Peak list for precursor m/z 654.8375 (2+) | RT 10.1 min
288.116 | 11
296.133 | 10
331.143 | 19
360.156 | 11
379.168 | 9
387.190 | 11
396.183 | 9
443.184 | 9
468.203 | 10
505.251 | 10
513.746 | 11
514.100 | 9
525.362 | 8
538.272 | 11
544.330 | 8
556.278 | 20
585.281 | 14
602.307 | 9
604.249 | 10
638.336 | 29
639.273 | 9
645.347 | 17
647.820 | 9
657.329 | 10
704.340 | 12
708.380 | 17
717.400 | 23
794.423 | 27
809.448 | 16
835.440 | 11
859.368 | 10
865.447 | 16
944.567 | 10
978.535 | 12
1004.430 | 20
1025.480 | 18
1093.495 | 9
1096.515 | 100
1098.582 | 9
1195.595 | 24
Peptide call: IVAC(cam)ASYK(cam)PSR (leaning)
What each peak is: internal-VAC(cam) at 331.143, y4 at 544.330, b6 at 602.307, y6 at 794.423, y7 at 865.447, y8 at 1025.480, y9 at 1096.515, y10 at 1195.595

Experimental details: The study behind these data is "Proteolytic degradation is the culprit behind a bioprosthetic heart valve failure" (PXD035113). Species sampled: Homo sapiens. The protease here was trypsin. The spectra were recorded on maXis.